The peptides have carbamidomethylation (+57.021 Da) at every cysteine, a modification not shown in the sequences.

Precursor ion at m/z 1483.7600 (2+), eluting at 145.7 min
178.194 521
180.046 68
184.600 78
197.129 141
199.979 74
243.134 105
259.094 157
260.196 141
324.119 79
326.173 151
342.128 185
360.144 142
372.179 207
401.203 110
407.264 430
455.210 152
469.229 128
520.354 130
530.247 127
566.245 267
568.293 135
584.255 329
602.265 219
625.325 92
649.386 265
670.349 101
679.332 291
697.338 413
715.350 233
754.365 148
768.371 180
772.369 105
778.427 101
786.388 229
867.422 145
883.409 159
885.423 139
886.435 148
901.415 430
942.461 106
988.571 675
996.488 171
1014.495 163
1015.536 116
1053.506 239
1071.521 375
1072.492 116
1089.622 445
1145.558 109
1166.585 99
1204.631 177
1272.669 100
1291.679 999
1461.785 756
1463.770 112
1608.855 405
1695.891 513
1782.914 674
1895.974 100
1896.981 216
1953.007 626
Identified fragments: 243.13 = b2, 259.09 = int(EE), 260.20 = y2, 372.18 = b3, 401.20 = int(TLAD), 407.26 = y3, 469.23 = int(PLEE), 520.35 = y4, 584.26 = b5-H2O, 602.27 = b5, 649.39 = y5, 697.34 = b6-H2O, 715.35 = b6, 768.37 = b7-H2O, 778.43 = y6, 786.39 = b7, 883.41 = b8-H2O, 901.42 = b8, 988.57 = y8, 996.49 = b9-H2O, 1014.50 = b9, 1053.51 = b10-H2O, 1071.52 = b10, 1089.62 = y9, 1166.59 = b11-H2O, 1204.63 = y10, 1291.68 = y11, 1461.79 = y13, 1608.86 = y14, 1695.89 = y15, 1782.91 = y16, 1895.97 = y17, 1896.98 = y17 13C, 1953.01 = y18
Putative peptide: ELEETLADLGLSSFGISDTPLEEIFLK [confident, 99%]
Molecular formula: C134H212N28O47
Calculated mass: 2965.5060 Da
Bond coverage: 21 of 26
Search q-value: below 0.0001
Taxon: Homo sapiens
Measured neutral mass: 2965.505 Da
Residues whose order the peaks leave open: E1-L2, E4-T5, G15-I16, P20-L21, L26-K27

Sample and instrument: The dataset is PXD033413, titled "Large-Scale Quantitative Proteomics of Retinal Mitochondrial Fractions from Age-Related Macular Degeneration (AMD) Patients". The analysed material came from Homo sapiens. Sample details: material: retinal pigment epithelium, organelle-enriched fraction; clinical group: early AMD (Minnesota Grading System stage 2). Enzyme: trypsin. Spectra from Orbitrap Fusion Lumos.